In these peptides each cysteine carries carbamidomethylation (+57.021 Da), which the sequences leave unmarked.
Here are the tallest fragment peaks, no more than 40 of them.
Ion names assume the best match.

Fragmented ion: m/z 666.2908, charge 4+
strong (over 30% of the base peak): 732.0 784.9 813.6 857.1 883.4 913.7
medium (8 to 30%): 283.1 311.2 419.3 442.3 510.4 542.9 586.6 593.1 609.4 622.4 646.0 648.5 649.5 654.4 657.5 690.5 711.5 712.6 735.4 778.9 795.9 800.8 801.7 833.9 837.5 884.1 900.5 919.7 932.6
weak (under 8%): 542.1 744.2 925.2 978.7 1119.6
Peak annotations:
- y7, 883.4
- y7(2+), 442.3
- y10(2+) +DAD, 593.1
- y12(2+) +DY, 732.0
- y13(2+) +Y, 813.6
- y13(3+), 542.9
- y14(2+) +S, 857.1
- y15(2+) +L, 913.7
- y15(3+), 609.4
- y19(3+), 784.9
- b2 +YF, 311.2
- b5 +TDY, 690.5
- b6 +M[+15.9949], 837.5
- a2, 283.1
Potential peptides:
1) YFTDYM[+15.9949]LSYDYDADKGWHDLK (prob. 0.99)
Molecular formula: C123H164N26O39S | Precursor mass error: -1.1 ppm | Explained intensity: 55% | Backbone bonds with an ion: 8 of 20 | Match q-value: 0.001 | Species: Staphylococcus aureus | Observed mass: 2661.134 Da | Stretches of unproven order: Y1-F2, T3-Y5, D10-Y11, D12-D14, K15-K21

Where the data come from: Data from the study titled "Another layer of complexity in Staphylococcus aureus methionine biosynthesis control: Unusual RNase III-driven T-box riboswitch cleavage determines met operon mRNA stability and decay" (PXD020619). The biological material was derived from Staphylococcus aureus subsp. aureus str. Newman. Experimental condition: strain: Newman; material: cells; medium: chemically defined medium without methionine; treatment: methionine addition after methionine deprivation; dose: 10 mM methionine. Peptides were produced with trypsin as the protease. Fragment m/z values are accurate only to about 0.5.